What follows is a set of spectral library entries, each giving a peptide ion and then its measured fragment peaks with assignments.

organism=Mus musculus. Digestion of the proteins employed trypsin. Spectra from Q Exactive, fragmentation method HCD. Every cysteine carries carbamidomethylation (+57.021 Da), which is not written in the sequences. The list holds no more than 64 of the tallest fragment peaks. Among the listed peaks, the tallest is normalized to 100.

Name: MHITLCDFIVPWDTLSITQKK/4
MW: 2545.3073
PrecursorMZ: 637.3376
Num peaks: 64
130.066 9
130.087 8 y1-NH3
133.044 34 immonium C(cam)
147.112 15 y1
159.092 23 immonium W
169.134 12 internal VP-CO
185.055 8
185.165 29 internal IV-CO
197.129 18 internal VP
201.124 24 internal LS
213.160 11 internal IV
215.139 10 internal IT
230.115 9 internal TQ
233.166 25 internal FI-CO
235.109 21 internal DF-CO
239.150 8
240.136 7
251.151 7 internal HI
256.145 54 internal PW-CO
261.161 17 internal FI
263.103 18 internal DF
269.107 62 b2
275.209 13 y2
276.066 20 internal CD
277.148 8
284.140 58 internal PW
361.924 7
376.188 18 internal DFI
382.192 53 b3
399.166 49 internal PWD
403.269 8 y3
423.136 7 internal CDF
465.230 29 b4-H2O
482.205 9
483.242 42 b4
500.215 13 internal PWDT
504.316 36 y4
578.317 28 b5-H2O
596.324 35 b5
603.284 10
610.339 9 y10²⁺
613.301 11 internal PWDTL
617.401 16 y5
658.866 94 y11²⁺
682.330 9
704.433 43 y6
708.402 25 y12²⁺
756.357 11 b6
817.521 13 y7
871.383 100 b7
905.367 8
918.564 35 y8
990.464 12 a8
1000.443 7 b8-H2O
1015.592 8 y9-H2O
1018.455 65 b8
1033.592 71 y9
1112.315 8
1131.545 19 b9
1219.678 33 y10
1316.732 40 y11
1318.720 16
1840.793 8
1865.264 7
How sure: 0.98

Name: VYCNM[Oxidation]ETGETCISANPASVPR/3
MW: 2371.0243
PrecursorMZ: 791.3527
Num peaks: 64
130.087 4
131.081 6 internal TG-CO
133.044 27 immonium C(cam)
136.076 19 immonium Y
141.067 4 internal TG-H2O
141.102 5
147.113 4
155.081 6
159.077 7 internal TG
171.077 5
175.119 12 y1
183.114 4
187.071 9 internal GE
233.165 5
235.145 19 a2
238.119 9
246.127 7
255.146 9 y2-NH3
262.086 11 internal NM[Oxidation]
263.139 9 b2
272.173 47 y2
273.121 5 internal SAN
275.081 4 internal CN
286.143 4
288.118 6 internal ETG
310.177 5
313.686 6 y6²⁺
337.190 4
343.144 8
363.108 4
371.242 8 y3
373.119 4
423.175 7 b3
454.186 4
458.275 16 y4
529.313 10 y5
592.229 5
626.364 100 y6
636.778 4
684.247 5 b5
711.577 4
723.393 4 y7-NH3
727.814 4
740.408 49 y7
751.377 9
782.371 5
797.293 4
811.444 39 y8
813.290 8 b6
813.439 4
877.373 11
881.454 6 y9-NH3
898.478 80 y9
909.419 4 y17-H2O²⁺
914.343 6 b7
971.372 4 b8
1011.561 19 y10
1013.576 4
1083.396 6 b9-NH3
1100.411 10 b9
1171.597 8 y11
1183.443 6 b10-H2O
1361.508 4
1362.477 4
How sure: 0.99

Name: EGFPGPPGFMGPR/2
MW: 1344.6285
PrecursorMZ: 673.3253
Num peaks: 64
130.065 4
130.086 2
136.076 10
143.118 4
147.113 5
148.076 2
155.082 35 internal PG
159.076 5 a2
159.092 5
169.061 11 b2-H2O
171.113 3
173.093 2
173.129 3
175.120 8 y1
183.149 3
187.072 25 b2
187.088 3
193.097 4
199.181 7
201.124 4
211.145 2
212.103 4
217.133 2
227.103 3
227.175 3
242.149 2
246.127 3
252.135 8 internal PGP
272.172 4 y2
284.125 3
288.134 8
290.151 4
302.152 2 internal GFP
316.130 5 b3-H2O
329.194 6 y3
334.141 7 b3
381.192 11 y7²⁺
429.658 2
429.719 100 y8²⁺
429.780 3
430.165 2
458.231 4 y9²⁺
460.233 6 y4
470.205 7 b5-H2O
506.757 36 y10²⁺
553.285 2
565.325 2
574.334 3
580.292 3 y11²⁺
607.307 4 y5
650.367 4
664.326 11 y6
689.360 2
761.379 69 y7
784.371 2
788.434 2
806.352 3
841.411 5 y8-NH3
858.433 45 y8
915.454 58 y9
995.489 3 y10-NH3
1012.508 84 y10
1029.569 2
1107.911 2
How sure: 0.99

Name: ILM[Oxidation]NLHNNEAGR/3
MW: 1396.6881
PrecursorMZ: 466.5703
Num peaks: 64
136.076 23
171.112 8
175.119 19 y1
180.101 10
193.097 11
199.181 53 a2
200.140 6
209.091 6
226.118 6
227.175 10 b2
232.140 7 y2
233.165 39
239.114 10
241.645 6
242.148 6
246.156 7
261.130 7
261.159 16
262.086 11
270.146 6
287.172 5
303.176 20 y3
327.670 24
345.224 9
359.241 13
375.171 16 internal LM[Oxidation]N
399.187 22 y7²⁺
436.967 8
440.975 9
447.234 10
448.231 12
455.730 12 y8²⁺
460.719 6
482.286 10
490.284 7
506.588 6
512.752 16 y9²⁺
529.248 6
544.285 100
545.757 12
546.264 14 y5
549.276 6
554.269 36 y10-CH4SO²⁺
572.299 10
577.756 9 y10-NH3²⁺
586.268 52 y10²⁺
597.303 7
602.300 7
610.808 43 y11-CH4SO²⁺
617.356 7
634.298 8 y11-NH3²⁺
642.810 40 y11²⁺
645.357 16
654.331 7
655.318 9
660.308 46 y6
672.346 24
703.864 6
704.363 7
768.885 7
797.365 44 y7
832.423 8
1024.495 9 y9
1025.479 6
How sure: 0.99

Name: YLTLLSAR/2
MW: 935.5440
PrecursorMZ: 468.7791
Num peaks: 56
130.065 5
130.086 4
136.075 100 immonium Y
142.086 3
142.122 3
143.117 2
146.844 3
146.907 2
147.113 3
158.092 3 y1-NH3
159.091 5
169.096 4
169.133 4
173.128 6
175.119 14 y1
185.165 3
187.108 29
187.144 19 internal LT-CO
197.128 5 internal LT-H2O
199.179 4
207.112 10
215.103 2
215.139 19 internal LT
219.007 3
219.899 2
235.107 3
245.077 3
249.159 53 a2
277.128 3
277.155 10 b2
310.213 5
316.162 6 y3-NH3
333.189 12 y3
360.190 6 b3-H2O
378.203 4 b3
429.245 4 y4-NH3
445.281 3
446.271 25 y4
489.269 7
490.267 7
559.358 15 y5
589.313 5
616.379 3
618.367 4
660.403 74 y6
660.515 5
670.385 6
702.392 7
709.428 3
747.412 4
748.406 4
755.474 4 y7-H2O
772.971 3
773.489 10 y7
860.492 6
973.581 3
How sure: 0.99